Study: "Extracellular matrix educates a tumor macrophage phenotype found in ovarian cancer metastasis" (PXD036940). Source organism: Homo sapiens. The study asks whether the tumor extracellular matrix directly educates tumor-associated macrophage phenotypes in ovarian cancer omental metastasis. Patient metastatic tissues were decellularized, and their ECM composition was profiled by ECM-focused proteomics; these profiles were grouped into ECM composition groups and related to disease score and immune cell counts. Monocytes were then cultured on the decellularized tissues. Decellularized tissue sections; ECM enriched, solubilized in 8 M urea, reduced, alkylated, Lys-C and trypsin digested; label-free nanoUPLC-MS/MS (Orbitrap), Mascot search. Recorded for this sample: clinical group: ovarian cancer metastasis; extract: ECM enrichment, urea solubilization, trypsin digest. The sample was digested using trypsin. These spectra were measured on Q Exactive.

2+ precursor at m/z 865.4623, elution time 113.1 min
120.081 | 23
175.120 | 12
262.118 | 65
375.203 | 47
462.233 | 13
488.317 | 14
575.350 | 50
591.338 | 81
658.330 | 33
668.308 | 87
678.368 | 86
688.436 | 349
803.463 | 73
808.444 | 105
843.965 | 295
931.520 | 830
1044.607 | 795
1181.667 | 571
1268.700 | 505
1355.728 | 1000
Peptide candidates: {"(+43.01)-AFLSSHLQDLSTIVR": "very likely, 90%"}
Monoisotopic mass: 1728.9159 Da
Intensity explained: 93%
Bond coverage: 12 of 14
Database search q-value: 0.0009
Species: Homo sapiens
Annotation: 1355.73 [y12], 931.52 [y8], 1044.61 [y9], 1181.67 [y10], 1268.70 [y11], 688.44 [y6], 808.44 [y14++], 668.31 [b6-H2O], 678.37 [y12++], 591.34 [y10++], 803.46 [y7], 262.12 [b2], 575.35 [y5], 375.20 [b3], 120.08 [Imm-F], 488.32 [y4], 462.23 [b4], 175.12 [y1]